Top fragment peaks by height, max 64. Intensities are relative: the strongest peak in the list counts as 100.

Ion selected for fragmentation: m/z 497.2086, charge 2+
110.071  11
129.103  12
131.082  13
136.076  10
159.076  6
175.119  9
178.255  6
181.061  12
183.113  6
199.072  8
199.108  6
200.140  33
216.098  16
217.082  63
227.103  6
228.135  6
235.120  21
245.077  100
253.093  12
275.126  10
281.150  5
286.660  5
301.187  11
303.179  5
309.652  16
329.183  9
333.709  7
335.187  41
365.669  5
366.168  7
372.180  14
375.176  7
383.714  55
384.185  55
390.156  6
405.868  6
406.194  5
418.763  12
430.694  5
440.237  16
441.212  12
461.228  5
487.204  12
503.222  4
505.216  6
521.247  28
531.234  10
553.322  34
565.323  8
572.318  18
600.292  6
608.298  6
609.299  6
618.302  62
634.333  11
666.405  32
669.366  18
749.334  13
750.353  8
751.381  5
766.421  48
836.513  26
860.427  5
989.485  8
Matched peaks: 384.19 = y3 +HDL, 521.25 = y4 +H, 618.30 = y5 +P, 309.65 = y5++, 749.33 = y6 +M, 375.18 = y6++, 245.08 = b2 +DE, 600.29 = y5-H2O, 366.17 = y6-H2O++, 430.69 = y7-H2O++, 217.08 = a2, 372.18 = PHH internal, 487.20 = PHHD internal, 503.22 = MPHH internal, 110.07 = Imm-H
Candidate: DEMPHHDL
Conf.: high, 98%
Modifications: none | Error: +0.5 ppm | Intensity explained: 38% | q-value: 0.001 | Protein match: Tensin-3 (TNS3, Q68CZ2) | Protein positions: 480-487 | Residues the ladder does not order: D1-E2, H6-L8

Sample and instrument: The sample comes from Homo sapiens. Sample conditions: clinical group: acute myeloid leukemia; extract: HLA-bound peptides (immunoprecipitation). The peptides went into the measurement without being digested by a protease. Which fragmentation method? HCD.